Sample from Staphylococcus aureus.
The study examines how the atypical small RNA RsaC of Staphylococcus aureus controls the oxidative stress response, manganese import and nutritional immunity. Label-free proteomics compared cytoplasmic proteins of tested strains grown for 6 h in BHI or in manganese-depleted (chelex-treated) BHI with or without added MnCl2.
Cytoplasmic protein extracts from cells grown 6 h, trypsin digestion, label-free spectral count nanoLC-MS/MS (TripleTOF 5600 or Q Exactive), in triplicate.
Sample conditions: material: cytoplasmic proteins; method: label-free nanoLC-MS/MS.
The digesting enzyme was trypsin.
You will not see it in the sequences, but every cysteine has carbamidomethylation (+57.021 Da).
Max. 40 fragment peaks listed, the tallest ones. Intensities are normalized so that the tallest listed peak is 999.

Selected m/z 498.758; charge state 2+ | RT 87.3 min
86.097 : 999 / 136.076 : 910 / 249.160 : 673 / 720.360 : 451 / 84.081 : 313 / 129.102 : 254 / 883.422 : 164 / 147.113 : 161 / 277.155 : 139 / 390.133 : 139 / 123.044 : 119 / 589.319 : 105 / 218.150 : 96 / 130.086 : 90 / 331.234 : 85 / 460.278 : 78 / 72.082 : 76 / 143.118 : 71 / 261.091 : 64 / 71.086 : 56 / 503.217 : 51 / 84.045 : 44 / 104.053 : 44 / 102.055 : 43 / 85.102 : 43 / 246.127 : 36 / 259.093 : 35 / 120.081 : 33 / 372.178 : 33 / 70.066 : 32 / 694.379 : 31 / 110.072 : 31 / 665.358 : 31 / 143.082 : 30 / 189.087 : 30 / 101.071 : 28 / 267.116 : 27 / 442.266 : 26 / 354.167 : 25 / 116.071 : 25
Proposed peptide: LYMEELAK - very strong
Explained intensity: 88%
Bond coverage: 7 of 7
Protein match: L-threonine dehydratase catabolic TdcB (tdcB, Q99U50)
Position in protein: 142-149
Protein's organism: Staphylococcus aureus
Order not fixed by the main ion series: none
Assigned peaks: 84.045 immonium E-H2O; 84.081 immonium K-NH3; 86.097 immonium L/I; 102.055 immonium E; 104.053 immonium M; 129.102 y(1)-H2O; 130.086 y(1)-NH3; 136.076 immonium Y; 147.113 y(1); 218.150 y(2); 249.160 a(2); 259.093 internal-EE; 261.091 internal-ME; 277.155 b(2); 331.234 y(3); 354.167 internal-EEL-H2O; 372.178 internal-EEL; 390.133 internal-MEE; 442.266 y(4)-H2O; 460.278 y(4); 503.217 internal-MEEL; 589.319 y(5); 720.360 y(6); 883.422 y(7)